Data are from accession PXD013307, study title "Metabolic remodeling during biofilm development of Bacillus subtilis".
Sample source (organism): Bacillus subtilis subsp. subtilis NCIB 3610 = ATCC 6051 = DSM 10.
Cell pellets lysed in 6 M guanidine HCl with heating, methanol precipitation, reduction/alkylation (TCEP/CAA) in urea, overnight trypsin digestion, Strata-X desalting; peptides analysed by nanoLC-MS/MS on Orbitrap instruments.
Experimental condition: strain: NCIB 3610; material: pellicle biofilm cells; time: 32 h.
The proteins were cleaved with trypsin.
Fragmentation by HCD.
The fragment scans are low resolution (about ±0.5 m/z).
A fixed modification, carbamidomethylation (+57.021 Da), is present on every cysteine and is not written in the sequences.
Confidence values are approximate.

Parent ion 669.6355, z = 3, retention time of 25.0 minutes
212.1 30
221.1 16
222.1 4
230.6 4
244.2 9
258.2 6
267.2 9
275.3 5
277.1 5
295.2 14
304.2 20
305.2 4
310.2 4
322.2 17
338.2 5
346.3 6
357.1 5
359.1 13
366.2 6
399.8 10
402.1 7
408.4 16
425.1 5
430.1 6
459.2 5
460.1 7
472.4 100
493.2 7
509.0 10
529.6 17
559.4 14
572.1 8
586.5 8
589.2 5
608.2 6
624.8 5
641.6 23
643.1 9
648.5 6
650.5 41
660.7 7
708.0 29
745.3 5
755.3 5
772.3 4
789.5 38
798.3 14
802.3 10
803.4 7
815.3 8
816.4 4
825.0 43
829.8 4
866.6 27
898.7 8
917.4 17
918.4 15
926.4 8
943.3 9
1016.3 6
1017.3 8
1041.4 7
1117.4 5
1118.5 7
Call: GT[Dehydrated]AM[Oxidation]AYDQIDGAPEERER, fairly high, 85%; or something else, very low, 15%
Modified residues: dehydration on T2 and oxidation on M4
Chemical formula: C82H127N25O32S
Theoretical neutral mass: 2005.8800 Da
Mass error: +2.3 ppm
Explained intensity: 57%
Backbone bonds with an ion: 12 of 17
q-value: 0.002
Protein's organism: Bacillus subtilis
Observed mass: 2005.885 Da
Identified fragments:
212.1 30 b3
221.1 16 ?
222.1 4 ?
230.6 4 y3^2+
244.2 9 ?
258.2 6 ?
267.2 9 ?
275.3 5 ?
277.1 5 ?
295.2 14 y4^2+
304.2 20 y2
305.2 4 ?
310.2 4 ?
322.2 17 ?
338.2 5 ?
346.3 6 ?
357.1 5 ?
359.1 13 b4
366.2 6 ?
399.8 10 ?
402.1 7 a5
408.4 16 y6^2+
425.1 5 ?
430.1 6 b5
459.2 5 ?
460.1 7 ?
472.4 100 y12^3+ or y8^2+
493.2 7 ?
509.0 10 ?
529.6 17 y9^2+
559.4 14 ?
572.1 8 y4-NH3
586.5 8 y10^2+
589.2 5 y4
608.2 6 ?
624.8 5 ?
641.6 23 ?
643.1 9 ?
648.5 6 ?
650.5 41 y11^2+
660.7 7 ?
708.0 29 y12^2+
745.3 5 ?
755.3 5 ?
772.3 4 ?
789.5 38 y13^2+
798.3 14 y6-NH3
802.3 10 ?
803.4 7 ?
815.3 8 y6
816.4 4 y6 13C
825.0 43 y14^2+
829.8 4 ?
866.6 27 ?
898.7 8 ?
917.4 17 ?
918.4 15 ?
926.4 8 y8-NH3
943.3 9 y8
1016.3 6 ?
1017.3 8 ?
1041.4 7 y9-NH3
1117.4 5 ?
1118.5 7 ?